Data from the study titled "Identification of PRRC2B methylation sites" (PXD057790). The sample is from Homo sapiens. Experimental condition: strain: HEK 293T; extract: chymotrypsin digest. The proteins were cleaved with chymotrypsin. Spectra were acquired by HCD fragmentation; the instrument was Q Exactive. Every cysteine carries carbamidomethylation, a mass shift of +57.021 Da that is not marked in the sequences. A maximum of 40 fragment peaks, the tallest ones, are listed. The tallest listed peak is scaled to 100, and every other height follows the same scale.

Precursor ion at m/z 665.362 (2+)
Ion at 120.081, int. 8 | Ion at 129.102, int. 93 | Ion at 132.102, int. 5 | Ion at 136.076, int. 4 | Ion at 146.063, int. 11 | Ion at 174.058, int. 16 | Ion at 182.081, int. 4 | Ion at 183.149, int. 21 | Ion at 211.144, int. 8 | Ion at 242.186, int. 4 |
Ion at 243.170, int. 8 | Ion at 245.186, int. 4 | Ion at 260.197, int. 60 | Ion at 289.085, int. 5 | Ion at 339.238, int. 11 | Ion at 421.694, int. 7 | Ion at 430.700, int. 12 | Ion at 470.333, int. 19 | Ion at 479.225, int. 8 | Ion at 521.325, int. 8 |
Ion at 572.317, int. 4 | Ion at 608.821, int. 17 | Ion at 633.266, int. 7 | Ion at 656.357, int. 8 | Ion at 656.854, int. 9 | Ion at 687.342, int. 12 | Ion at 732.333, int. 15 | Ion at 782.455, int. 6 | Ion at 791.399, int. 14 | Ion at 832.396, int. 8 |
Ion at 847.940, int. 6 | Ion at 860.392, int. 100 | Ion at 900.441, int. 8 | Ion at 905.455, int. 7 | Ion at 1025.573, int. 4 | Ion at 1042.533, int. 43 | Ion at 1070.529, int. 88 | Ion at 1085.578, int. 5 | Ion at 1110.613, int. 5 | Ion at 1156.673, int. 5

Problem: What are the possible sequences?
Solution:
  (+42.01)-MDTSRVQPIKL (99%)

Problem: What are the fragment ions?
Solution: y1 132.102; a1 146.063; b1 174.058; int(PI-CO) 183.149; int(PI) 211.144; y2-H2O 242.186; y2-NH3 243.170; y2 260.197; b2 289.085; int(PIK) 339.238; b7-H2O++ 421.694; b7++ 430.700; y4 470.333; b8++ 479.225; y9++ 521.325; b5 633.266; precursor-H2O++ 656.357; precursor-NH3++ 656.854; b6 732.333; a7 832.396; b7 860.392; a9 1042.533; b9 1070.529; y10 1156.673